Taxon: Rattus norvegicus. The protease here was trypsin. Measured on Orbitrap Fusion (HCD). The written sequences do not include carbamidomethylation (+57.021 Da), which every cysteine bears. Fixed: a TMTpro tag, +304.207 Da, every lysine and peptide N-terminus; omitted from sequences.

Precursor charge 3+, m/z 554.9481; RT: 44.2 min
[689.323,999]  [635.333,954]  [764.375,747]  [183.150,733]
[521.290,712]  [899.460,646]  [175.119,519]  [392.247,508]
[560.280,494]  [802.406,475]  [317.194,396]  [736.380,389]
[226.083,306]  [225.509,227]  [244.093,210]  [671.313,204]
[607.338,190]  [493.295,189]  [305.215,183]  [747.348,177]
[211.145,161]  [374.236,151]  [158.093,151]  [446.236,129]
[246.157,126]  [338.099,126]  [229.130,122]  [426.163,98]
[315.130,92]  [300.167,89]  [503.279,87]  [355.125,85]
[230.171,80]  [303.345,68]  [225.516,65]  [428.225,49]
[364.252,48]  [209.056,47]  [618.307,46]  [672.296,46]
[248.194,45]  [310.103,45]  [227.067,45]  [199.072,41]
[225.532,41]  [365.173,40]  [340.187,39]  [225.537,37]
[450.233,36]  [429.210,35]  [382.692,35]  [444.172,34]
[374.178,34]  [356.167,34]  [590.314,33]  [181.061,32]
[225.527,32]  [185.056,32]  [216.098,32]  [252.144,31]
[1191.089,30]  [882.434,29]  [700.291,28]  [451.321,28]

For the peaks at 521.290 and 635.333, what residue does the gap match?
Spacing 114.043 -> asparagine (N), residue mass 114.043.

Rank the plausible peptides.
SENEPIENEAAR
ID confidence: 99%

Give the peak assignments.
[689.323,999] [y6+]  [635.333,954] [b3+]  [764.375,747] [b4+]  [183.150,733] [int PI-CO]
[521.290,712] [b2+]  [899.460,646] [y8+]  [175.119,519] [y1+]  [392.247,508] [b1+]
[560.280,494] [y5+]  [802.406,475] [y7+]  [317.194,396] [y3+]  [736.380,389] [a4+]
[226.083,306] [int EN-H2O]  [225.509,227] [none]  [244.093,210] [int EN]  [671.313,204] [y6-H2O+]
[607.338,190] [a3+]  [493.295,189] [a2+]  [305.215,183] [whole tag]  [747.348,177] [b4-NH3+]
[211.145,161] [int PI]  [374.236,151] [none]  [158.093,151] [y1-NH3+]  [446.236,129] [y4+]
[246.157,126] [y2+]  [338.099,126] [none]  [229.130,122] [y2-NH3+]  [426.163,98] [none]
[315.130,92] [int NEA]  [300.167,89] [y3-NH3+]  [503.279,87] [b2-H2O+]  [355.125,85] [none]
[230.171,80] [none]  [303.345,68] [none]  [225.516,65] [none]  [428.225,49] [y4-H2O+]
[364.252,48] [a1+]  [209.056,47] [none]  [618.307,46] [b3-NH3+]  [672.296,46] [y6-NH3+]
[248.194,45] [none]  [310.103,45] [none]  [227.067,45] [none]  [199.072,41] [none]
[225.532,41] [none]  [365.173,40] [none]  [340.187,39] [int EPI]  [225.537,37] [none]
[450.233,36] [y8++]  [429.210,35] [y4-NH3+]  [382.692,35] [none]  [444.172,34] [int ENEA]
[374.178,34] [none]  [356.167,34] [none]  [590.314,33] [none]  [181.061,32] [none]
[225.527,32] [none]  [185.056,32] [none]  [216.098,32] [int EN-CO]  [252.144,31] [none]
[1191.089,30] [none]  [882.434,29] [y8-NH3+]  [700.291,28] [none]  [451.321,28] [none]

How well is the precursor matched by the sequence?
Calculation gives m/z 554.9467, hence an error of +2.6 ppm.

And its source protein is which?
Succinate--CoA ligase [GDP-forming] subunit beta, mitochondrial (Suclg2, A0A8I6AHY6), residues 290 to 301.

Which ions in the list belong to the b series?
b1, b2, b3 and b4.